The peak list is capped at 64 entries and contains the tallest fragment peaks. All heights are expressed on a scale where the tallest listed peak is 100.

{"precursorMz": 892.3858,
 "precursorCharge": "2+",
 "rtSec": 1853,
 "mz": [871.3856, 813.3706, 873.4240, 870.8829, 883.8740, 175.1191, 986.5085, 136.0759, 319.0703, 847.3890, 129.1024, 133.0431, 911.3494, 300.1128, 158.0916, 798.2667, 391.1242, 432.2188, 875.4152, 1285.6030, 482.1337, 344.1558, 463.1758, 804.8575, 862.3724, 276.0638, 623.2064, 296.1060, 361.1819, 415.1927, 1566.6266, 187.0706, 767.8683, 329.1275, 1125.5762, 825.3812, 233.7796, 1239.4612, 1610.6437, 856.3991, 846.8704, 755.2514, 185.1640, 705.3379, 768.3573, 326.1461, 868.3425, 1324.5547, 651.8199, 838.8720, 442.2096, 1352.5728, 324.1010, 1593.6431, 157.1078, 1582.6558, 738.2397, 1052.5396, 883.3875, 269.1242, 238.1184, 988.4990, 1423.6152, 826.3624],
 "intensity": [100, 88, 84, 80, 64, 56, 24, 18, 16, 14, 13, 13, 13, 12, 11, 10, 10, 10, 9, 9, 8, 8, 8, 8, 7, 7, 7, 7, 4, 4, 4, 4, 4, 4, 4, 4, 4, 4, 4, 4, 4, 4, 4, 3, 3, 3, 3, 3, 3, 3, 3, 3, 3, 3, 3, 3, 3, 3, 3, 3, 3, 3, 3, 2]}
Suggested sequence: [+43.0058]-DC[+57.0215]YC[+57.0215]RIPAC[+57.0215]IAGER [0.99]
Calculated mass: 1782.7600 Da; Bond coverage: 10 of 13; Species: Homo sapiens
Fragment assignments: [(175.12, "y1"), (361.18, "y3"), (432.22, "y4"), (705.34, "y6"), (873.42, "y8"), (986.51, "y9"), (651.82, "y11++"), (813.37, "y13++"), (319.07, "b2"), (482.13, "b3"), (798.27, "b5"), (911.35, "b6"), (1239.46, "b9"), (157.11, "y1-H2O"), (158.09, "y1-NH3"), (344.16, "y3-NH3"), (415.19, "y4-NH3"), (856.40, "y8-NH3"), (1125.58, "y10-NH3"), (1285.60, "y11-NH3"), (804.86, "y13-NH3++"), (883.39, "parent-H2O++"), (883.87, "parent-NH3++"), (187.07, "internal-GE"), (296.11, "internal-C[+57.0215]Y-CO"), (324.10, "internal-C[+57.0215]Y"), (329.13, "internal-PAC[+57.0215]"), (442.21, "internal-IPAC[+57.0215]"), (133.04, "immonium C(cam)"), (136.08, "immonium Y")]

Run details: Organism of origin: Homo sapiens. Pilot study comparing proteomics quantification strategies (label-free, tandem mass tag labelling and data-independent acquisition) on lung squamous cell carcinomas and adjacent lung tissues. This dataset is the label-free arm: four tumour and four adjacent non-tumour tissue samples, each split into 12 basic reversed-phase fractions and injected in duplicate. Recorded for this sample: material: lung tissue; clinical group: adjacent non-tumor lung; method: label-free LC-MS/MS, Q Exactive, basic reversed-phase fractionation; fraction: bRPLC fraction 02. Ions fragmented via HCD.